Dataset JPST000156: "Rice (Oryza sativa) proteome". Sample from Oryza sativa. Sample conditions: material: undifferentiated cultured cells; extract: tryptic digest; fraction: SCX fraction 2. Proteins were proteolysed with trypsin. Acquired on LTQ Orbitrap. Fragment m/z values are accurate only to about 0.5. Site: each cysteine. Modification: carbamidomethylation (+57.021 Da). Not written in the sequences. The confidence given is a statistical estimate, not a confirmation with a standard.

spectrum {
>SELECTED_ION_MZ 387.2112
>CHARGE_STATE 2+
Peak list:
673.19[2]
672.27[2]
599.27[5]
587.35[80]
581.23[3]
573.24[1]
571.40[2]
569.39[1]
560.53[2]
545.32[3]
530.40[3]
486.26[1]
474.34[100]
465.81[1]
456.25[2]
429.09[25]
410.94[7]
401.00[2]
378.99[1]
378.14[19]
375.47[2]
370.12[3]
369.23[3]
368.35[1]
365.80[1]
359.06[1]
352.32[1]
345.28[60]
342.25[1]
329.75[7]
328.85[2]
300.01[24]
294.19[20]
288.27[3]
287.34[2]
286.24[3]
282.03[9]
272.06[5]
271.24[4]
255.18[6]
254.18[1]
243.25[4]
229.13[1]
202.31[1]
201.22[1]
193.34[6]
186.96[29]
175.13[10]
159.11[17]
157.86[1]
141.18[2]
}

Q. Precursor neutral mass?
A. First m/z − 1.00728, then × 2: 772.408 Da.

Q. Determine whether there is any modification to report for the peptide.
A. The answer is no.

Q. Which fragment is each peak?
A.
a2: 159.11
y1: 175.13
b2: 186.96
y2-NH3: 271.24
a3: 272.06
b3-H2O: 282.03
y2: 288.27
y5++: 294.19
b3: 300.01
y6++: 329.75
y3: 345.28
precursor-H2O++: 378.14
b4: 429.09
y4: 474.34
b6-H2O: 581.23
y5: 587.35
b6: 599.27

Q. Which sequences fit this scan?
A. DALEGLR
Confidence: 99%

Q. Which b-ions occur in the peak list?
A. b2, b3, b4 and b6.

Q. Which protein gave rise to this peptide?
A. Probable diaminopimelate decarboxylase, chloroplastic (LYSA, Q6ZG77), residues 116 to 122.

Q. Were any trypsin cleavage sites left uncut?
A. Missed sites: 0.

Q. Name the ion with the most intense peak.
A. The peak at m/z 474.34 is y4: the last 4 residues (EGLR), charge 1+.